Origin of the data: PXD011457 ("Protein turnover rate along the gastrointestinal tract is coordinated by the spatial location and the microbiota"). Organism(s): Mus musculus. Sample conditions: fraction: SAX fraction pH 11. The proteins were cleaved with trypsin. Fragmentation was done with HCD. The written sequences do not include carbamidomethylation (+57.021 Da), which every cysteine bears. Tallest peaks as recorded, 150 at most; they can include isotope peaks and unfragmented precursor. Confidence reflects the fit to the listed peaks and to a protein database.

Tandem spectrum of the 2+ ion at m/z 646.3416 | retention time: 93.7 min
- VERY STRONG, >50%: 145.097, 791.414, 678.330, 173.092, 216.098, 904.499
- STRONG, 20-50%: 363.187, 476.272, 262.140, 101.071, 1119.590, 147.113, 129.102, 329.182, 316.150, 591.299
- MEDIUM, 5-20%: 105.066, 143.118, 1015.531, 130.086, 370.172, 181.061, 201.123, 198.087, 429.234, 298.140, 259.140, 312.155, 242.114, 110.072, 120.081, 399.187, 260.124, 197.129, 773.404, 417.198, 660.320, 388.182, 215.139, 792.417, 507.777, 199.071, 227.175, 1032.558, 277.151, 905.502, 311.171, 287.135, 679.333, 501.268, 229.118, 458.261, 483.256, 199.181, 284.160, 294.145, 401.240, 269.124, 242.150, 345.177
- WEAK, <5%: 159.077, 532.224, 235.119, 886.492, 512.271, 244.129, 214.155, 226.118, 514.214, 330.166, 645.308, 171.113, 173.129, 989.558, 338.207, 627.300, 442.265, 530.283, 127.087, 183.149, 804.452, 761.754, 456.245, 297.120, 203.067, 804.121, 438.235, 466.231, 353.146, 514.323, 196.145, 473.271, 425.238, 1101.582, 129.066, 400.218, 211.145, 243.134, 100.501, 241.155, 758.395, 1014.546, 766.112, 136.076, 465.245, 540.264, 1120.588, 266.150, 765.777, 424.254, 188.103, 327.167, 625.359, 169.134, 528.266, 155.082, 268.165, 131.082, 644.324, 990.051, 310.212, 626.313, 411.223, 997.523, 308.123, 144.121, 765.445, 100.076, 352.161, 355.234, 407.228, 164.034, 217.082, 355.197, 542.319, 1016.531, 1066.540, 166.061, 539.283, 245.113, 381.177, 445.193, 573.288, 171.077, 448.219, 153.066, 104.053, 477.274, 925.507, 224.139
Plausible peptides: {"TASQLLSDLTDK": "99%"}
Modified residues: none; Precursor mass error: +1.5 ppm; Matched intensity: 79%; Organism: Mus musculus; Residues whose order the peaks leave open: T1-A2
What each peak is:
- y1, 147.113
- y2, 262.140
- y3, 363.187
- y4, 476.272
- y5, 591.299
- y6, 678.330
- y7, 791.414
- y8, 904.499
- y9, 1032.558
- y10, 1119.590
- b2, 173.092
- b3, 260.124
- b4, 388.182
- b5, 501.268
- y1-H2O, 129.102
- y1-NH3, 130.086
- y2-H2O, 244.129
- y2-NH3, 245.113
- y3-H2O, 345.177
- y4-H2O, 458.261
- y5-H2O, 573.288
- y6-H2O, 660.320
- y7-H2O, 773.404
- y8-H2O, 886.492
- y9-H2O, 1014.546
- y9-NH3, 1015.531
- y9-H2O(2+), 507.777
- y10-H2O, 1101.582
- b2-H2O, 155.082
- b3-H2O, 242.114
- b4-H2O, 370.172
- b5-H2O, 483.256
- a2, 145.097
- a5, 473.271
- internal-AS-CO, 131.082
- internal-AS, 159.077
- internal-LS-CO, 173.129
- internal-SQ-CO, 188.103
- internal-LT-H2O, 197.129
- internal-SQ-H2O, 198.087
- internal-TD-H2O, 199.071
- internal-LL-CO, 199.181
- internal-LS, 201.123
- internal-SD, 203.067
- internal-QL-CO, 214.155
- internal-LT, 215.139
- internal-SQ, 216.098
- internal-TD, 217.082
- internal-LL, 227.175
- internal-DL, 229.118
- internal-QL, 242.150
- internal-ASQ-H2O, 269.124
- internal-ASQ, 287.135
- internal-LSD-H2O, 298.140
- internal-SQL-H2O, 311.171
- internal-DLT-H2O, 312.155
- internal-LSD, 316.150
- internal-SQL, 329.182
- internal-DLT, 330.166
- internal-QLL, 355.234
- internal-ASQL, 400.218
- internal-SDLT, 417.198
- internal-LLSD, 429.234
- internal-SQLL, 442.265
- internal-DLTD, 445.193
- immonium Q, 101.071
- y4 isotope, 477.274
- y6 isotope, 679.333
- y7 isotope, 792.417
- y8 isotope, 905.502
- y9-NH3 isotope, 1016.531
- y10 isotope, 1120.588